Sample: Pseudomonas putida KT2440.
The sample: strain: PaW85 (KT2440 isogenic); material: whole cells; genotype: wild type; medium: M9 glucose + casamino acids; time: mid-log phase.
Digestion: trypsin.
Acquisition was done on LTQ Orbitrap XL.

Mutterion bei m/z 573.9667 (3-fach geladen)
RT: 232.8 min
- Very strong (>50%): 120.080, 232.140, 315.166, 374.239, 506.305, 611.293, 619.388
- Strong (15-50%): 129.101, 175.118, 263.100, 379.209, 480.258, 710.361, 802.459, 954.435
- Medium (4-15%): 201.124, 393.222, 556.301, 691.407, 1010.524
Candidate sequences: {"HGVVLIFDEVMTGFR": 0.99}
Mods: none | Formula: C79H122N20O21S | Calculated monoisotopic mass: 1718.8814 Da | Precursor mass error: -1.8 ppm | Backbone bonds with an ion: 9 of 14 | Taxon: Pseudomonas putida | Residues the ladder does not order: H1-V4, D8-E9, G13-F14
Annotated peaks:
* 120.080 = imm. F
* 175.118 = y(1)+
* 263.100 = int. FD
* 374.239 = int. LIF
* 379.209 = y(3)+
* 393.222 = b(4)+
* 480.258 = y(4)+
* 506.305 = b(5)+
* 611.293 = y(5)+
* 619.388 = b(6)+
* 710.361 = y(6)+
* 954.435 = y(8)+
* 1010.524 = b(9)+